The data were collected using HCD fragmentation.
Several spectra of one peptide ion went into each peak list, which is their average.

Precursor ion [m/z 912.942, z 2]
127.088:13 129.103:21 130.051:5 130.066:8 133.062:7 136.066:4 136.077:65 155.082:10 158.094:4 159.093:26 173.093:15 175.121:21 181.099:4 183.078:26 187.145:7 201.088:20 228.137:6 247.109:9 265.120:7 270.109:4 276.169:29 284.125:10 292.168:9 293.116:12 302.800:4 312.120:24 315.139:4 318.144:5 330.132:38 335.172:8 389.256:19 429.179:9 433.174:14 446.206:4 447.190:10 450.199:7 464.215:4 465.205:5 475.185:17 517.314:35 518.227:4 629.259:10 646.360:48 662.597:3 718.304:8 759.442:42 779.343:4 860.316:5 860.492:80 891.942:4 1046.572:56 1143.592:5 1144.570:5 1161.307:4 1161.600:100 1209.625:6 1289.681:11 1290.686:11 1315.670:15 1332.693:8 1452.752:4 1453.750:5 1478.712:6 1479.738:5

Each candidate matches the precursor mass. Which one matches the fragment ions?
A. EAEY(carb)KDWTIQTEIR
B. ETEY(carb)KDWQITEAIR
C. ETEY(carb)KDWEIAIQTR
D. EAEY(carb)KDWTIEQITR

D, sequence EAEY(carb)KDWTIEQITR. b and y ions matched to peaks: 10 for A, 1 for B, 3 for C and 12 for D.

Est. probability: 0.99
Fragment ions:
ion	m/z
imm. Y	136.077
y1-NH3+	158.094
imm. W	159.093
a2+	173.093
y1+	175.121
b2-H2O+	183.078
b2+	201.088
y2+	276.169
b3-H2O+	312.120
b3+	330.132
int Y(carb)K	335.172
y3+	389.256
int EY(carb)K-H2O	446.206
int Y(carb)KD	450.199
int EY(carb)K	464.215
y4+	517.314
y5+	646.360
y6+	759.442
y7+	860.492
y8+	1046.572
y9-H2O+	1143.592
y9-NH3+	1144.570
y9+	1161.600
y10+	1289.681
y10+ iso1	1290.686